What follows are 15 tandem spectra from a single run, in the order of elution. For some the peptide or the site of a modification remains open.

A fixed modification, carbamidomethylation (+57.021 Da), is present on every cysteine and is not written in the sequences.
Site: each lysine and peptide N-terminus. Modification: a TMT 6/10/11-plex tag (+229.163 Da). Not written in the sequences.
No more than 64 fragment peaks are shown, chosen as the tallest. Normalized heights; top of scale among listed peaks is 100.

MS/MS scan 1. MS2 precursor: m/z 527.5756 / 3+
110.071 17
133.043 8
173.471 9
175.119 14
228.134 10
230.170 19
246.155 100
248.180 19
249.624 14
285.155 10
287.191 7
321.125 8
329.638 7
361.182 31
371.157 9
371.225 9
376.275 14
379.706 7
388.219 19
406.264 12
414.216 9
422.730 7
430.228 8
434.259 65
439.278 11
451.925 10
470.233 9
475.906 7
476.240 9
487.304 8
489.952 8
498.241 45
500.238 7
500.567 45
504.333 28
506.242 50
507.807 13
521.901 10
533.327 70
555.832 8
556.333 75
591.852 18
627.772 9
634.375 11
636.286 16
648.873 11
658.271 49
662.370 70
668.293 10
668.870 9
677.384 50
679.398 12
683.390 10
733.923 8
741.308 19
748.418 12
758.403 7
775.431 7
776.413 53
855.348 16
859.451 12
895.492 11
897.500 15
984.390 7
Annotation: y2 (246.155), b4 (662.370), b3 (533.327), b2 (434.259), b5 (776.413), p-CH4SO+++ (506.242), y5 (658.271), y4 (498.241), y3 (361.182), tag ion (230.170), y6-CH4SO (741.308), imm. H (110.071), y7-CH4SO (855.348), y1 (175.119), y4++ (249.624), b6-CH4SO (859.451), a2 (406.264), a5 (748.418), a4 (634.375), p-NH3+++ (521.901), imm. C(cam) (133.043), y5-NH3++ (321.125), y5++ (329.638), b5-H2O (758.403), y8-CH4SO (984.390), b1 (287.191)
Top candidate: GFVENM[+15.9949]CHDAR
Match confidence: 99%
Next best: none close
Mods: oxidation on M6 | Mass error: -1.6 ppm

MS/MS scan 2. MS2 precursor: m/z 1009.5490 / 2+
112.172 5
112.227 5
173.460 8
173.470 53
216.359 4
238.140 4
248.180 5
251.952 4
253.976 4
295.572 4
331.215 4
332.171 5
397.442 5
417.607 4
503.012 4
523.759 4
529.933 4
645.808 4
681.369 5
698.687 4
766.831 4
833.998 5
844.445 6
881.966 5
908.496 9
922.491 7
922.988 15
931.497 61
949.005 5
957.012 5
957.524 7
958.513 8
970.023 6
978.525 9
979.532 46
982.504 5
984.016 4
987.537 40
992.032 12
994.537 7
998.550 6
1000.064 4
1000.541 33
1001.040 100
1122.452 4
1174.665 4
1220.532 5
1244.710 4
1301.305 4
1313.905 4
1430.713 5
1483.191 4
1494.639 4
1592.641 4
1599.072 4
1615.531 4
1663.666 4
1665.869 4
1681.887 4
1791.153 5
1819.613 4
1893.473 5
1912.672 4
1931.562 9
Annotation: no assignments
Top candidate: unidentified

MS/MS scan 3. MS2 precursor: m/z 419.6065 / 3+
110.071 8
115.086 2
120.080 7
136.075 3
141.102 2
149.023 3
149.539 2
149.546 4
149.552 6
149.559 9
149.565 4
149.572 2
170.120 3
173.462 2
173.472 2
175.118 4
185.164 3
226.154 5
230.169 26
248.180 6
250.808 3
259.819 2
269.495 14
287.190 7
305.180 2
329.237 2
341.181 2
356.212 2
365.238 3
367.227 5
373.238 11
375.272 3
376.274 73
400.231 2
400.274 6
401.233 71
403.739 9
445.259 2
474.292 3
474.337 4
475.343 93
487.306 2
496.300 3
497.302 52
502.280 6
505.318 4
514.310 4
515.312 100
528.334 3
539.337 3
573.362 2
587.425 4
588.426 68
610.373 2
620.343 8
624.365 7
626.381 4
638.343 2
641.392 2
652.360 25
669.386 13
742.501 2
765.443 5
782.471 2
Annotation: y2 (475.343), y1 (376.274), y3 (588.426), tag ion (230.169), b2 (400.274), a3 (487.306), y5 (742.501)
Top candidate: AVDPGLVK
Match confidence: 80%
Next best: none close

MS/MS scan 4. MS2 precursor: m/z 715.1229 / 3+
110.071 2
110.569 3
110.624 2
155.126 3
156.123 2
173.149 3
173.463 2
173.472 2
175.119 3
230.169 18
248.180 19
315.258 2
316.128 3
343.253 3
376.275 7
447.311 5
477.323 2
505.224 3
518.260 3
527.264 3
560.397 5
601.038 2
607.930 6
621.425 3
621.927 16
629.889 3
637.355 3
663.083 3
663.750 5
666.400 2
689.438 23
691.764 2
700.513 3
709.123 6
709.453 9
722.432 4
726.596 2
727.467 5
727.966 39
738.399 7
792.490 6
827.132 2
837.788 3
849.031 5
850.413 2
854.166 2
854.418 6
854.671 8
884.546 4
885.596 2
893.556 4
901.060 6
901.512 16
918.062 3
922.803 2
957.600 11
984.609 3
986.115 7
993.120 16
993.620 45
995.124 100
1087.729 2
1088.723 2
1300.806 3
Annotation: b7++ (727.966), y4 (689.438), tag ion (230.169), b5++ (621.927), y6 (901.512), p-NH3+++ (709.453), y1 (376.275), y10++ (901.060), b8++ (792.490), p-H2O+++ (709.123), y2 (447.311), y3 (560.397), b9++ (849.031), b10++ (884.546), y9++ (722.432), y7++ (629.889), b1 (343.253), b2 (700.513), y10+++ (601.038), b4 (885.596), a1 (315.258)
Top candidate: IKGQKPDELAK
Match confidence: 99%
Next best: none close
Mods: only the fixed ones | Mass error: -3.7 ppm

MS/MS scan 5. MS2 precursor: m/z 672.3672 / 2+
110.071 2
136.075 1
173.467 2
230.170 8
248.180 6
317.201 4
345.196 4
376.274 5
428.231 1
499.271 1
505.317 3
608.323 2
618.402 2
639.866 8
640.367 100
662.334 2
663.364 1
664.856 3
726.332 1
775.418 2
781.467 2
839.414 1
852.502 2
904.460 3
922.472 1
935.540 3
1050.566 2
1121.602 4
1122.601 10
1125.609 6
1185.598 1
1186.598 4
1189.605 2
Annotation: p-CH4SO++ (640.367), tag ion (230.170), y1 (376.274), a1 (317.201), b1 (345.196), y6-CH4SO (935.540), y2 (505.317), b6-CH4SO (904.460), b4-CH4SO (662.334), y5 (852.502), y4 (781.467), b5-CH4SO (775.418), y3 (618.402), p-H2O++ (663.364), b4 (726.332), b3-CH4SO (499.271), b5 (839.414), imm. Y (136.075), b2-CH4SO (428.231)
Top candidate: DM[+15.9949]AYIEK
Match confidence: 90%
Next best: none close
Mods: oxidation on M2 | Mass error: -0.7 ppm

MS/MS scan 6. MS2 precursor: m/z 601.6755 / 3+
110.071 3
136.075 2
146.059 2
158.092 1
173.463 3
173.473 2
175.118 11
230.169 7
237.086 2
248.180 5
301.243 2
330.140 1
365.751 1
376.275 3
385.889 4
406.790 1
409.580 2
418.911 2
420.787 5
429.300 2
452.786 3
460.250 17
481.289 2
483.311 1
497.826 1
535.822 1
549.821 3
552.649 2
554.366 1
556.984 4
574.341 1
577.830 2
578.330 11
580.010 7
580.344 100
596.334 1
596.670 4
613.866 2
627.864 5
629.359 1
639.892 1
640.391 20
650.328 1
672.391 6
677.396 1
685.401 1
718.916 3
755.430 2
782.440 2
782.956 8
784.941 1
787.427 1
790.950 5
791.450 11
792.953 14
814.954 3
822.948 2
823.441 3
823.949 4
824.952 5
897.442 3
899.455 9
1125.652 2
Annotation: p-CH4SO+++ (580.344), y4 (460.250), y1 (175.118), y9 (899.455), tag ion (230.169), b9++ (672.391), b4++ (452.786), b12++ (814.954), y11++ (685.401), y3-NH3 (330.140), b3-CH4SO (483.311), y1-NH3 (158.092)
Top candidate: GM[+15.9949]LKPGLGDIGDR
Match confidence: 90%
Next best: none close
Mods: oxidation on M2 | Mass error: -4.4 ppm

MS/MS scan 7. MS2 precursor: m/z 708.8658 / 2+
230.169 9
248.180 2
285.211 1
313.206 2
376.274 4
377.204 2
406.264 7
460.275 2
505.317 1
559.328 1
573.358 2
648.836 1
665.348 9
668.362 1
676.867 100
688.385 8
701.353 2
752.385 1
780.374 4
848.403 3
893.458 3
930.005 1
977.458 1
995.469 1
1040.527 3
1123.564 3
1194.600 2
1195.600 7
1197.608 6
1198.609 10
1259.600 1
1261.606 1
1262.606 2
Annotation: p-CH4SO++ (676.867), y3 (665.348), tag ion (230.169), b4-CH4SO (688.385), y4 (780.374), y1 (376.274), y6 (1040.527), y5 (893.458), b2-CH4SO (460.275), b1 (377.204), b3-CH4SO (573.358), b6-CH4SO (977.458), y2 (505.317), b4 (752.385)
Top candidate: M[+15.9949]FIDCEK
Match confidence: 90%
Next best: none close
Mods: oxidation on M1 | Mass error: -1.7 ppm

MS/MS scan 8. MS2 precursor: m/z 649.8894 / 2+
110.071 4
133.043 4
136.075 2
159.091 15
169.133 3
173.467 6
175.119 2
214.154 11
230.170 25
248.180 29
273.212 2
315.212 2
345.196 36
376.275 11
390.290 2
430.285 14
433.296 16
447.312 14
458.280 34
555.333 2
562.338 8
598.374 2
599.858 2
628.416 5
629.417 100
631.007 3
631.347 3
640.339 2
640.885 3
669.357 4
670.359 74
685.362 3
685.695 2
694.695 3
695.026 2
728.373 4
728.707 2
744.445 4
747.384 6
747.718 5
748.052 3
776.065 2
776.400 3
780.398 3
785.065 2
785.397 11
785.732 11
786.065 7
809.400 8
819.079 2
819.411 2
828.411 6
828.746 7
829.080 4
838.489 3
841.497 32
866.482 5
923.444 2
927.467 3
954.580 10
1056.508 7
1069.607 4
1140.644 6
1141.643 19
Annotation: y4 (629.417), b4 (670.359), b1 (345.196), b2 (458.280), y6 (841.497), tag ion (230.170), y2 (433.296), a2 (430.285), y1 (376.275), y7 (954.580), b6 (866.482), y5 (744.445), p-H2O++ (640.885), a6 (838.489), b3 (555.333), y4++ (315.212)
Top candidate: DLPDPVGK
Match confidence: 99%
Next best: none close
Mods: only the fixed ones | Mass error: -0.4 ppm

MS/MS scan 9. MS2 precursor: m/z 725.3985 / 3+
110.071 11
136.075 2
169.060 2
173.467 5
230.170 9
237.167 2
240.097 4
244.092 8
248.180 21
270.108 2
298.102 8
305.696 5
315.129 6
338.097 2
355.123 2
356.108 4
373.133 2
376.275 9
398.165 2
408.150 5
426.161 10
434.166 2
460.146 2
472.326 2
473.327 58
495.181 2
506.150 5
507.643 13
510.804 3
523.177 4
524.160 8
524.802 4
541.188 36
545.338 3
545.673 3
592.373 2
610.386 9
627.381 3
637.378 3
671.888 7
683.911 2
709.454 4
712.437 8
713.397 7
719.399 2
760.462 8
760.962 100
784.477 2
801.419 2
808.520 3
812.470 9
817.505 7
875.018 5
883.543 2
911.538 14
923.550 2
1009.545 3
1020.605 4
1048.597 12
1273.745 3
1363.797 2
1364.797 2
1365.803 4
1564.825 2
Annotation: no assignments
Top candidate: none found

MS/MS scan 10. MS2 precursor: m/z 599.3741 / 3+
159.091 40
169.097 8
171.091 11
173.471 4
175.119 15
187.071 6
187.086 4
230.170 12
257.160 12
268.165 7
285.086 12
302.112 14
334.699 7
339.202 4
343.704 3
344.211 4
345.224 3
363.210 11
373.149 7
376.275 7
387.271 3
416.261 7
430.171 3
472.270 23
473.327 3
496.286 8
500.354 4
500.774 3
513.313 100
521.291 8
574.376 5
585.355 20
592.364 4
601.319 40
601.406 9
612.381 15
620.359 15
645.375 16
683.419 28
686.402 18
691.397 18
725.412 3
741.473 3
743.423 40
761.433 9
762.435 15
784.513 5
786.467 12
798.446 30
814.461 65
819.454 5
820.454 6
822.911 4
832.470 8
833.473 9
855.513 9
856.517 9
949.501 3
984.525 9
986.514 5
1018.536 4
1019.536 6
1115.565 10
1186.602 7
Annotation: no assignments
Top candidate: unassigned

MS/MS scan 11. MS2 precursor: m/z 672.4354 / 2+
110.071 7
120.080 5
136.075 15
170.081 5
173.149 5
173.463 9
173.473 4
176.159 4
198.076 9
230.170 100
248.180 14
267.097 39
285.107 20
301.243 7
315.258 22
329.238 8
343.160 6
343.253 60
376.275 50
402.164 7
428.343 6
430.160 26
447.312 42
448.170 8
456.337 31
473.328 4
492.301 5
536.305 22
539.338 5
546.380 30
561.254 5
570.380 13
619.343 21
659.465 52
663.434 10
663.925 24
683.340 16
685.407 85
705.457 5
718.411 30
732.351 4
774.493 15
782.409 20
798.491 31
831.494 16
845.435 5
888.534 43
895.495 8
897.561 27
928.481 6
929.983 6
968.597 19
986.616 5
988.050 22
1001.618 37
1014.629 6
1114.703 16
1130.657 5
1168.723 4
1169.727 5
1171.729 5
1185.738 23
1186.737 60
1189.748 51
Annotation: tag ion (230.170), b4 (685.407), b1 (343.253), y4 (659.465), y1 (376.275), y6 (888.534), y2 (447.312), y7 (1001.618), b5 (798.491), b2 (456.337), y3 (546.380), b6 (897.561), p-NH3++ (663.925), a1 (315.258), b7 (968.597), y5 (774.493), b3 (570.380), p-H2O++ (663.434), a2 (428.343), internal IND (343.160)
Top candidate: LINDIVAK
Match confidence: 99%
Next best: none close
Mods: only the fixed ones | Mass error: -2.0 ppm

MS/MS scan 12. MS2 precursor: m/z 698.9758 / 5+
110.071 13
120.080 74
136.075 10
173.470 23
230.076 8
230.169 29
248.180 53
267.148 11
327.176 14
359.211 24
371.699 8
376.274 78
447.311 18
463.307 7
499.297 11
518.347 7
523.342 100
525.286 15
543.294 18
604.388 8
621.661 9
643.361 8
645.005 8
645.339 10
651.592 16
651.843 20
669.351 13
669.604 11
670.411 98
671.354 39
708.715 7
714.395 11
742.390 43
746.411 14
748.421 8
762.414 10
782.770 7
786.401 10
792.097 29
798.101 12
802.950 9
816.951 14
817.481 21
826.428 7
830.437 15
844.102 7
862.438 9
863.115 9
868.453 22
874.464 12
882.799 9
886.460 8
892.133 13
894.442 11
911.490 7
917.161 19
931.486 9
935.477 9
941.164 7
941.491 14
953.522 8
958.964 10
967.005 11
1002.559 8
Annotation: no assignments
Top candidate: unassigned

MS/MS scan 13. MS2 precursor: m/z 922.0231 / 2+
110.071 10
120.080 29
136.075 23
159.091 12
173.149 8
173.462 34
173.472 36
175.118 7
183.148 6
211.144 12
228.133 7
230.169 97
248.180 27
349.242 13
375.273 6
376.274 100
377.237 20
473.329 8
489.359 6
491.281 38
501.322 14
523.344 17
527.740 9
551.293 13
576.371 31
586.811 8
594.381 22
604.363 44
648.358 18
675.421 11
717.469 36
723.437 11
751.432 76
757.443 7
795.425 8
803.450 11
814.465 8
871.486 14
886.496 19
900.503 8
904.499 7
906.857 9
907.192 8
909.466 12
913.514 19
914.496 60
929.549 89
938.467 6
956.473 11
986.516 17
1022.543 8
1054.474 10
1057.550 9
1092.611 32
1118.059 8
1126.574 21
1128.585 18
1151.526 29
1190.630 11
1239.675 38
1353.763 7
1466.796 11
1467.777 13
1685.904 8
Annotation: y1 (376.274), tag ion (230.169), y6 (929.549), b4 (751.432), b5 (914.496), b3 (604.363), b2 (491.281), y4 (717.469), y7 (1092.611), a3 (576.371), imm. F (120.080), imm. Y (136.075), b7 (1126.574), b1 (377.237), a5 (886.496), p-NH3++ (913.514), b10 (1467.777), a1 (349.242), a4 (723.437), y10 (1466.796), internal NI (228.133)
Top candidate: FNIFYPDLIDK
Match confidence: 99%
Next best: none close
Mods: only the fixed ones | Mass error: -0.9 ppm

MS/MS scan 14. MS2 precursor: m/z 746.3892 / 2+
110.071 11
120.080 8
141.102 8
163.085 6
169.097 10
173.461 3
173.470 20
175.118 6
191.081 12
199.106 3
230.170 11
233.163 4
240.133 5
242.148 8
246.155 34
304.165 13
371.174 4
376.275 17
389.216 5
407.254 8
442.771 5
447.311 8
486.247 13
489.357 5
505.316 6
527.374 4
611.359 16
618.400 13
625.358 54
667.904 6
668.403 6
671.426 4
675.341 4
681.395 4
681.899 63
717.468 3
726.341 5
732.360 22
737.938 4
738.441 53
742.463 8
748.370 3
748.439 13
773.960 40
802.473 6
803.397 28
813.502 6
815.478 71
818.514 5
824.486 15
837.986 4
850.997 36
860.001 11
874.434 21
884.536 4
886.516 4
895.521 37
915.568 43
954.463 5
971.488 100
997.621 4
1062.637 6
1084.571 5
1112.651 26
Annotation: no assignments
Top candidate: unidentified

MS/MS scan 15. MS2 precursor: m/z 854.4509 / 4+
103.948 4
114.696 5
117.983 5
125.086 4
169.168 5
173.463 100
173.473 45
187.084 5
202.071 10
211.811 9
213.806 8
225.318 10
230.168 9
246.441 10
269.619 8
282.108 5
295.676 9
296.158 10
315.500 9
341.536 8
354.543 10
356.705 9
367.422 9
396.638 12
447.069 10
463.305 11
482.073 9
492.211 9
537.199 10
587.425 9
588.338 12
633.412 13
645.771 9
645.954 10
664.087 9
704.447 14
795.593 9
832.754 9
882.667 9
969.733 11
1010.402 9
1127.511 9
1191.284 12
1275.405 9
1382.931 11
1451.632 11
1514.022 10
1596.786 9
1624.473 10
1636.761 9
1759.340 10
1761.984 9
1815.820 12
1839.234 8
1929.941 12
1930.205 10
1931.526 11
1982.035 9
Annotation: no assignments
Top candidate: no reliable match

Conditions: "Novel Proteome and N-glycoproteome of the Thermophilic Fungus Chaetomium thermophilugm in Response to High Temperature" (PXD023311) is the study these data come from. Source organism: Thermochaetoides thermophila. Sample conditions: strain: CGMCC 3.17990; material: mycelium; medium: CCM medium; time: 3 days growth; temperature: 30, 50 and 55 °C mixed in one TMT set; fraction: 14. Proteins were subjected to digestion with trypsin. The spectra come from Q Exactive Plus, and fragmentation was by HCD.